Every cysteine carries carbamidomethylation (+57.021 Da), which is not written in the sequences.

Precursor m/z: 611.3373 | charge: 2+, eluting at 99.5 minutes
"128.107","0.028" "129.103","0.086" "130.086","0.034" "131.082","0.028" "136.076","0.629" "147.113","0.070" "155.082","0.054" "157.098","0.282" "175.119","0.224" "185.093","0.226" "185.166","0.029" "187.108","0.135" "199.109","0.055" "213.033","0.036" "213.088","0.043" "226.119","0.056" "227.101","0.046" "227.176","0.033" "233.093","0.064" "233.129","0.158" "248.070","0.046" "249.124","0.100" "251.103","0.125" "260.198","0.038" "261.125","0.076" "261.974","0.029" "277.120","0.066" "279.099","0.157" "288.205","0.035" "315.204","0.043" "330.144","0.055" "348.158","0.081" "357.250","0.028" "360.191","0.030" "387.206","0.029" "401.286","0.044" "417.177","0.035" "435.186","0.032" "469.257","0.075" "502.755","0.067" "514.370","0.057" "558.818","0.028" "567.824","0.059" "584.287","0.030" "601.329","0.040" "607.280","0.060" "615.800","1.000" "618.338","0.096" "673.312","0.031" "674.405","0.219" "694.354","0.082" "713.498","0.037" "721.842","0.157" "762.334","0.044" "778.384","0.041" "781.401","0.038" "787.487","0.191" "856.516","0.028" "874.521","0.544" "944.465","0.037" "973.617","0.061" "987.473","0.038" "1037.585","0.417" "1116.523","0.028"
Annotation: y1 175.119 | y2 288.205 | y3 401.286 | y4 514.370 | y5 674.405 | y6 787.487 | y7 874.521 | y8 1037.585 | y9++ 567.824 | b2 185.093 | b3 348.158 | b4 435.186 | y7-H2O 856.516 | y9-H2O++ 558.818 | b3-H2O 330.144 | b4-H2O 417.177 | a2 157.098 | internal-LL 227.176 | internal-YS-H2O 233.093 | internal-PY-CO 233.129 | internal-YS 251.103 | internal-PY 261.125 | internal-LCL 387.206 | Y immonium 136.076
ID: SPYSLCLLIR
Estimated probability: 99%
Mods: only the fixed ones
Monoisotopic mass: 1220.6587 Da
Precursor error: +1.1 ppm
Bond coverage: 9 of 9
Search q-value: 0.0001
Neutral mass: 1220.660 Da
Residues whose order the peaks leave open: none

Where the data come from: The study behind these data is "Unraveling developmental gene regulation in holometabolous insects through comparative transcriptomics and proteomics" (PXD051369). The biological source of the sample is Bombyx mori. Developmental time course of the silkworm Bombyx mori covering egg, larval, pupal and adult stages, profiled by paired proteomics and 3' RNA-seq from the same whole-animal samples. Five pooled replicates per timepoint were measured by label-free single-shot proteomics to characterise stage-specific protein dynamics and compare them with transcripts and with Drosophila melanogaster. Conditions of this sample: material: whole animal; time: pupa, day 3 post-pupation; stage: pupa. The protease here was trypsin. Spectra from Orbitrap Exploris 480, fragmentation method HCD.